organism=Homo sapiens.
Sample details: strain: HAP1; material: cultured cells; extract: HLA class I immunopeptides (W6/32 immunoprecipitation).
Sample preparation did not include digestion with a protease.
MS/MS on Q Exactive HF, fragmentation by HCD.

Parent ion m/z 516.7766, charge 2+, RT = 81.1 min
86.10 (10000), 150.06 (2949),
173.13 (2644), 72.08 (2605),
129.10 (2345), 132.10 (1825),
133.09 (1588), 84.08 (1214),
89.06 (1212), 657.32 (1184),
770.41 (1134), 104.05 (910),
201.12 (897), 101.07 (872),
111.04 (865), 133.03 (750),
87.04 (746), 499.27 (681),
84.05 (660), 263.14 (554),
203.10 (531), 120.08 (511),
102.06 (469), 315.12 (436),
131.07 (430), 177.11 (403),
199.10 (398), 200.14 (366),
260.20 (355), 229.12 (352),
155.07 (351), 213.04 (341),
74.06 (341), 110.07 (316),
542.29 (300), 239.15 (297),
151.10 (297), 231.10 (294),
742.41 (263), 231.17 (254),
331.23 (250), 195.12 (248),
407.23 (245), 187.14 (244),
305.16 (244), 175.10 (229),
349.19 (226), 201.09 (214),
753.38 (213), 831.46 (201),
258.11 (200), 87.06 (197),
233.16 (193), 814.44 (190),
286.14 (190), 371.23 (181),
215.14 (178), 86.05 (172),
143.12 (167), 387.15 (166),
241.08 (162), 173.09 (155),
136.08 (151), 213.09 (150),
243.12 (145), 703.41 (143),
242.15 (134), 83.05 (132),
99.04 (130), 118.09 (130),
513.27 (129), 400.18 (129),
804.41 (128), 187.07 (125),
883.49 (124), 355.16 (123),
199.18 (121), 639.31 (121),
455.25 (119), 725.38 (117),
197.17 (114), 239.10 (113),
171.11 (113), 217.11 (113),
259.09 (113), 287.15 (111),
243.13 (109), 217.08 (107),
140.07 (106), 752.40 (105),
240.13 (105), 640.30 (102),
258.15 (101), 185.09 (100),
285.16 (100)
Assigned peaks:
* 150.06 = y1 +M
* 263.14 = y2 +I
* 258.15 = b2 +KE
* 542.29 = b5 +NGI
* 657.32 = b6 +D
* 770.41 = b7 +I
* 883.49 = b8 +I
* 240.13 = b2-18
* 355.16 = b3-17
* 639.31 = b6-18
* 640.30 = b6-17
* 752.40 = b7-18
* 753.38 = b7-17
* 742.41 = a7
* 285.16 = int(NGI)
* 286.14 = int(GID)
* 400.18 = int(NGID)
* 84.05 = E-18 immonium
* 84.08 = K-17 immonium
* 86.10 = L/I immonium
* 87.06 = N immonium
* 102.06 = E immonium
* 104.05 = M immonium
Peptide: KENGIDIIM
How sure: 99%
Share of listed intensity explained: 41%
Bonds covered: 5 of 8
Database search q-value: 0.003
From protein: Unconventional myosin-X (MYO10, Q9HD67)
Protein positions: 1275-1283
Organism: Homo sapiens
Order taken from the database: K1-E2, N3-I5